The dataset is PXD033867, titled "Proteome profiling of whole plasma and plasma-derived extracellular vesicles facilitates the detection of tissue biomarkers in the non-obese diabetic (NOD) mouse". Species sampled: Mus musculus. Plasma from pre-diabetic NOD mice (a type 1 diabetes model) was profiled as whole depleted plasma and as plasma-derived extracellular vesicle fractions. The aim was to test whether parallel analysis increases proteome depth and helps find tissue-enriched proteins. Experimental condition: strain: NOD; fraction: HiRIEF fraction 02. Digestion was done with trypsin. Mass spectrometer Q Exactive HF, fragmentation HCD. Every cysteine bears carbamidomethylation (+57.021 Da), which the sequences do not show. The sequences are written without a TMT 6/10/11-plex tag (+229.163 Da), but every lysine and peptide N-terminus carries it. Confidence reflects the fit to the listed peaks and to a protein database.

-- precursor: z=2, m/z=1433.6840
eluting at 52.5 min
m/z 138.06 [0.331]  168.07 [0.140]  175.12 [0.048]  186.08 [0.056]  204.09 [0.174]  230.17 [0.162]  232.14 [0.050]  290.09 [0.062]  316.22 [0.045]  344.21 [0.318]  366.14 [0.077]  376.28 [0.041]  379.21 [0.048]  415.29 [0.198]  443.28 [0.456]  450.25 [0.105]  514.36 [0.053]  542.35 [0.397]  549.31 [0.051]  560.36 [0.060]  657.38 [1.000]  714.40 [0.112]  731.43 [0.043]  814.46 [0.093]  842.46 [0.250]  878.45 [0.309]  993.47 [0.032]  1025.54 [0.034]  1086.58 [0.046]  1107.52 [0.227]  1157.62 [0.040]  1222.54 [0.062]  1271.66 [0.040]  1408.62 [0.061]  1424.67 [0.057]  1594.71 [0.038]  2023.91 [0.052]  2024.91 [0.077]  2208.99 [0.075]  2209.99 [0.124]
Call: NVVN(+0.98)GQPFANWWDNDSNQVAFGR with an M+1 precursor
Reliability: 0.90
Elemental formula: C125[13C]4H182N35[15N]O39
Explained intensity: 82%
Bond coverage: 19 of 22
From protein: Alpha-amylase 1 (Amy1, P00687)
What each peak is:
- 175.12: y1
- 230.17: intact tag
- 232.14: y2
- 316.22: a1
- 344.21: b1
- 379.21: y3
- 415.29: a2
- 443.28: b2
- 450.25: y4
- 514.36: a3
- 542.35: b3
- 549.31: y5
- 657.38: b4
- 714.40: b5
- 814.46: a6
- 842.46: b6
- 878.45: y8
- 993.47: y9
- 1086.58: b8
- 1107.52: y10
- 1157.62: b9
- 1222.54: y11
- 1271.66: b10
- 1408.62: y12
- 1424.67: precursor-17^2
- 1594.71: y13
- 2023.91: y17
- 2024.91: y17 M+1
- 2208.99: y19
- 2209.99: y19 M+1